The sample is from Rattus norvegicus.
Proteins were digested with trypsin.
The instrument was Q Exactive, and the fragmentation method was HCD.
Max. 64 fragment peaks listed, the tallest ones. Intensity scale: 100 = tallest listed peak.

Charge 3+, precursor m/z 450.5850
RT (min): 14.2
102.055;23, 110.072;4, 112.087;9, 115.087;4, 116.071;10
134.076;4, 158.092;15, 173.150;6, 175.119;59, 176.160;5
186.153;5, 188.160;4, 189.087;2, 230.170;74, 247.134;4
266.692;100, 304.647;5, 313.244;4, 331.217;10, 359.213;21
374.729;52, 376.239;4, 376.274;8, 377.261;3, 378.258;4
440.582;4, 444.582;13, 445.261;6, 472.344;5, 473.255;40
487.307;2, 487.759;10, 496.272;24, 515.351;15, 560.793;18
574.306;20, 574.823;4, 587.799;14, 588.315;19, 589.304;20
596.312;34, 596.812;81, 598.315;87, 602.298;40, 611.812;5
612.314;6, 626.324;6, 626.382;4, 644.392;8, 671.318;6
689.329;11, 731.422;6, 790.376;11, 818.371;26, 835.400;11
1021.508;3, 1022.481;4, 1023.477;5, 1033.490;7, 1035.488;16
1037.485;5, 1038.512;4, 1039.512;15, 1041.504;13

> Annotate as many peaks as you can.
175.12 -> y1 +R, 266.69 -> y2++ +K[TMT6plex], 331.22 -> y3++ +E, 374.73 -> y4++ +S, 496.27 -> y6++ +NE, 359.21 -> b1 +[TMT6plex]-E, 473.26 -> b2 +N, 602.30 -> b3 +E, 689.33 -> b4 +S, 818.37 -> b5 +E, 588.32 -> b6++ +K[TMT6plex], 158.09 -> y1-NH3, 515.35 -> y2-NH3, 644.39 -> y3-NH3, 731.42 -> y4-NH3, 487.76 -> y6-NH3++, 671.32 -> b4-H2O, 445.26 -> a2, 574.31 -> a3, 790.38 -> a5, 444.58 -> prec-H2O+++, 487.31 -> int(EK[TMT6plex]), 102.06 -> Imm-E, 112.09 -> Imm-R-NH3, 230.17 -> cleaved tag

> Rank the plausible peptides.
[TMT6plex]-ENESEK[TMT6plex]R (prob. 0.99)

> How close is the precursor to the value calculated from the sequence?
The computed m/z is 450.5857; the error is therefore -1.5 ppm.

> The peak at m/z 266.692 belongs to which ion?
The peak at m/z 266.692 is the ion y2++, which here means the last 2 residues (KR), charge 2+.

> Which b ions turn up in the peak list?
b1, b2, b3, b4, b5 and b6.

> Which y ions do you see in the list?
y1, y2, y3, y4 and y6.